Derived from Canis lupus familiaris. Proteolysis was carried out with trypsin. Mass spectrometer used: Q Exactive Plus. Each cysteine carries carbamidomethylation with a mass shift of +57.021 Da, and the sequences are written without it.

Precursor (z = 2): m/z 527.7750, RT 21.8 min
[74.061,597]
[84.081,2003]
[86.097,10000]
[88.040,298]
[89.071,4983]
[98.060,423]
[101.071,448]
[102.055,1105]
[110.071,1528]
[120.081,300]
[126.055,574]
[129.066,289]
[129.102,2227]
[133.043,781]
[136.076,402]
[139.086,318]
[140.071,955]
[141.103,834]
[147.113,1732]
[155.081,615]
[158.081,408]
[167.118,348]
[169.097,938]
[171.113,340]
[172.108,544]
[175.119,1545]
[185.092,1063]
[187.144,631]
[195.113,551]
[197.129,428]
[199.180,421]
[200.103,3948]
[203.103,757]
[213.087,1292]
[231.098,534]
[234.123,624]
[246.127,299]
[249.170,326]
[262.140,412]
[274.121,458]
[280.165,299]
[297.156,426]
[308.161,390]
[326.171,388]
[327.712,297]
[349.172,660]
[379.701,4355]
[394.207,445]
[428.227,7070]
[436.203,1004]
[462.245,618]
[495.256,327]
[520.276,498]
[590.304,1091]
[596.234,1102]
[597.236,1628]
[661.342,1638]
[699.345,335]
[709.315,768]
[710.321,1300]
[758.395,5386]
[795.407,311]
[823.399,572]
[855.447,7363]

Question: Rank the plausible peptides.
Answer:
1. AQPPAQTWR, 99%

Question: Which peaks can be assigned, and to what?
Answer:
y1 175.119
y3 462.245
y4 590.304
y5 661.342
y6 758.395
y6(2+) 379.701
y7 855.447
y7(2+) 428.227
b2 200.103
b3 297.156
b4 394.207
a2 172.108
int PA-CO 141.103
int PP-CO 167.118
int PA 169.097
int PP 195.113
int PPAQT 495.256
immonium T 74.061
immonium Q 101.071
Probably mixed in: ETILCSSDK, 2+, precursor 526.75. Ions: y1 147.113, b2 231.098, y2 262.140, y3 349.172, y4 436.203, y5 596.234, y6 709.315